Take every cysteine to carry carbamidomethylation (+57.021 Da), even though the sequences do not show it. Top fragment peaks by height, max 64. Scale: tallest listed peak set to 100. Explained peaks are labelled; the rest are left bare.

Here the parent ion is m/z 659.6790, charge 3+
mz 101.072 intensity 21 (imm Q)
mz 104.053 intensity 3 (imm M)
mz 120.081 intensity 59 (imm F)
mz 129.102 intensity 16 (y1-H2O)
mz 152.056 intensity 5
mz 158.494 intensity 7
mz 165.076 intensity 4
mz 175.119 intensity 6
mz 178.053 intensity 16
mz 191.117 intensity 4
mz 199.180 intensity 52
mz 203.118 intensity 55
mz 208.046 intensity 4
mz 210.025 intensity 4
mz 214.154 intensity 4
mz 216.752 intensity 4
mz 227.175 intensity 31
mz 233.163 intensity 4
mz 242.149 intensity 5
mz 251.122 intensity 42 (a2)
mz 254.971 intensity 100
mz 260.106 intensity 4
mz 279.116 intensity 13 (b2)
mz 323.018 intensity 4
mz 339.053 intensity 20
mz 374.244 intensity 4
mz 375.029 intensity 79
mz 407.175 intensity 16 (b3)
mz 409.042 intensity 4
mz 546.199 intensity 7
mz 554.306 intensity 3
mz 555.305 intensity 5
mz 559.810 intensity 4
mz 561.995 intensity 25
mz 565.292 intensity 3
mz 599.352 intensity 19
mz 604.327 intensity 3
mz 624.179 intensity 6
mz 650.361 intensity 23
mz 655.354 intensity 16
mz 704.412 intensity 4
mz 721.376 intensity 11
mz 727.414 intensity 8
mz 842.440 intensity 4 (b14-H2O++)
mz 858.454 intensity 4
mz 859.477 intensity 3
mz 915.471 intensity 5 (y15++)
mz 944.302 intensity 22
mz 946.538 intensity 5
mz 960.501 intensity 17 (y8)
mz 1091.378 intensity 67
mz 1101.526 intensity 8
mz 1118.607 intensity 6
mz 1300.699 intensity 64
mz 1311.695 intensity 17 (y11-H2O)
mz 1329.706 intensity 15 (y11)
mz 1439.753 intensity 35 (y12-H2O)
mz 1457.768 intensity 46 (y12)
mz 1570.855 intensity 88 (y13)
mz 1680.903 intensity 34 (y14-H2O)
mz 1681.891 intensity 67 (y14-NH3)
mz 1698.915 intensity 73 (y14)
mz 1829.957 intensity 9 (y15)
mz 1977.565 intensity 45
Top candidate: FMQLQQQISAERLQEK
Confidence in the match: 90%
Next best: none found
Mods: none
Molecular formula: C85H141N25O27S
Monoisotopic mass: 1976.0149 Da
Matched intensity: 43%
Cleavages seen: 6 of 15
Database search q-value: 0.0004
Taxon: Escherichia coli
Residues the ladder does not order: Q6-I8, S9-K16

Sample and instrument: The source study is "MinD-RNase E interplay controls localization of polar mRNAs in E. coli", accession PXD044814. Species sampled: Escherichia coli. The sample: strain: chi1488 (minicell-producing); material: minicells (cell poles); extract: anti-GFP pull-down of MS2-GFP-bound RNA, on-bead tryptic digest. Protease for the digest: trypsin. MS used: Q Exactive Plus. Processing: isotope clusters collapsed and converted to charge 1; other peaks left as measured.